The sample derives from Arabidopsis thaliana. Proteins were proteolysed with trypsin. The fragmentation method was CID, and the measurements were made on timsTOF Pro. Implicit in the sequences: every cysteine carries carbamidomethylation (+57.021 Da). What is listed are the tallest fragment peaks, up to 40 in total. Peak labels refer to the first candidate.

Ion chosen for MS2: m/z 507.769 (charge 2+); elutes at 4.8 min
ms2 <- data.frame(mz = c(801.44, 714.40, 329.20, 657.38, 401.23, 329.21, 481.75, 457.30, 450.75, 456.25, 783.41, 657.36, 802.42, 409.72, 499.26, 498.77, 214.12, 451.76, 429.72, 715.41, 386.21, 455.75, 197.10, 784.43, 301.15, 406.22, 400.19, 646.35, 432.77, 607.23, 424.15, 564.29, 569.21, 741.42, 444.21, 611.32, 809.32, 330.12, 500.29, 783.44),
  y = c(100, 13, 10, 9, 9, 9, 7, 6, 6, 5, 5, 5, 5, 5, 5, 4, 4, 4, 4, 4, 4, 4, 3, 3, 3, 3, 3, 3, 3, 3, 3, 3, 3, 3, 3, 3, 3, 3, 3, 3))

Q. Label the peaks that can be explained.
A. y3 329.20, y4 457.30, y6 657.36, y7 714.40, y8 801.44, y9++ 450.75, b2 214.12, b3 301.15, b8 783.41, precursor-H2O++ 498.77, precursor-NH3++ 499.26, int GEAK 386.21

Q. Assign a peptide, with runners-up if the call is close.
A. NVSGEAKPGR (0.99)

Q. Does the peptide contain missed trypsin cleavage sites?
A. None.

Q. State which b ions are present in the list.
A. b2, b3 and b8.

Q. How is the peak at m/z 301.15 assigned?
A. The ion b3 gives the peak at m/z 301.15; it corresponds to the first 3 residues (NVS), charge 1+.